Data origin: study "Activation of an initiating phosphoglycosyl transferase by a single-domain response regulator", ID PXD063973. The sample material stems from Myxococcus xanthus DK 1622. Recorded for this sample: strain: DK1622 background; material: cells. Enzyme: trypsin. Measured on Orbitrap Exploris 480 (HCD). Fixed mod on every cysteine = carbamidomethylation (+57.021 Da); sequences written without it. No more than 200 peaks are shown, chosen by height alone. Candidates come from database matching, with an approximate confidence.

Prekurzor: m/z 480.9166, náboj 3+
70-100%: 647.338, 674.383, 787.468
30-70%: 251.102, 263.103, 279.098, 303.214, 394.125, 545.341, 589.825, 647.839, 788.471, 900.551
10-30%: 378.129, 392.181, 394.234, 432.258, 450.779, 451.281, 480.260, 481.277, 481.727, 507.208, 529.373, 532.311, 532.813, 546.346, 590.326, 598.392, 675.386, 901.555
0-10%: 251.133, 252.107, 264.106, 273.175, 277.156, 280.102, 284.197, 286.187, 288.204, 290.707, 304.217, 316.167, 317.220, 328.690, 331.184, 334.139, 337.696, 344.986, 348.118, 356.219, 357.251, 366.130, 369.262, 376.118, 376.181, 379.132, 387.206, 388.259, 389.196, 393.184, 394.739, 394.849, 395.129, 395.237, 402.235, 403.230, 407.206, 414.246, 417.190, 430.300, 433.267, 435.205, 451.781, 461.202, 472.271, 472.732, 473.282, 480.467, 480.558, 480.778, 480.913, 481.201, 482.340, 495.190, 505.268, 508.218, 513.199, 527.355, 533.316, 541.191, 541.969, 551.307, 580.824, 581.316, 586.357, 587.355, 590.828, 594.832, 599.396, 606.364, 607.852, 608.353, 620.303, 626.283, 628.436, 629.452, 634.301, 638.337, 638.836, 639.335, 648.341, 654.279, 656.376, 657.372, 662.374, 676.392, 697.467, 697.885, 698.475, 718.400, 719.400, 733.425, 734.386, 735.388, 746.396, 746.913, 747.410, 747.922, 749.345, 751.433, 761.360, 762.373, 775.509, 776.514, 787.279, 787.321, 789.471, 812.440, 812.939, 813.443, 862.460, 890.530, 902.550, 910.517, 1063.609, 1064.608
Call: FDDYLLELEKR
Conf.: high
Formula: C66H101N15O21 | Error: -1.2 ppm | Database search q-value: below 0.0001 | Protein match: Uncharacterized protein (MXAN_4157, Q1D4U1) | Location: 114-124 | Protein's organism: Myxococcus xanthus | Neutral mass: 1439.728 Da | Residues the ladder does not order: K10-R11
Assigned peaks:
m/z 251.102: int(DY-CO)
m/z 252.107: int(DY-CO) M+1
m/z 263.103: b2
m/z 264.106: b2 M+1
m/z 273.175: y4²⁺
m/z 277.156: int(YL)
m/z 279.098: int(DY)
m/z 280.102: int(DY) M+1
m/z 286.187: y2-NH3
m/z 303.214: y2
m/z 304.217: y2 M+1
m/z 328.690: y5-H2O²⁺
m/z 337.696: y5²⁺
m/z 356.219: int(LLE)
m/z 378.129: b3
m/z 379.132: b3 M+1
m/z 392.181: int(DYL)
m/z 393.184: int(DYL) M+1
m/z 394.125: int(DDY)
m/z 394.234: y6²⁺
m/z 394.739: y6²⁺ M+1
m/z 395.237: y6²⁺ M+2
m/z 414.246: y3-H2O
m/z 432.258: y3
m/z 450.779: y7²⁺
m/z 451.281: y7²⁺ M+1
m/z 451.781: y7²⁺ M+2
m/z 505.268: int(DYLL)
m/z 507.208: int(DDYL)
m/z 513.199: a4
m/z 532.311: y8²⁺
m/z 532.813: y8²⁺ M+1
m/z 533.316: y8²⁺ M+2
m/z 541.191: b4
m/z 545.341: y4
m/z 546.346: y4 M+1
m/z 580.824: y9-H2O²⁺
m/z 581.316: y9-NH3²⁺
m/z 589.825: y9²⁺
m/z 590.326: y9²⁺ M+1
m/z 590.828: y9²⁺ M+2
m/z 626.283: a5
m/z 638.337: y10-H2O²⁺
m/z 638.836: y10-H2O²⁺ M+1
m/z 639.335: y10-H2O²⁺ M+2
m/z 647.338: y10²⁺
m/z 647.839: y10²⁺ M+1
m/z 648.341: y10²⁺ M+2
m/z 654.279: b5
m/z 656.376: y5-H2O
m/z 674.383: y5
m/z 675.386: y5 M+1
m/z 676.392: y5 M+2
m/z 749.345: b6-H2O
m/z 787.468: y6
m/z 788.471: y6 M+1
m/z 789.471: y6 M+2
m/z 900.551: y7
m/z 901.555: y7 M+1
m/z 1063.609: y8
m/z 1064.608: y8 M+1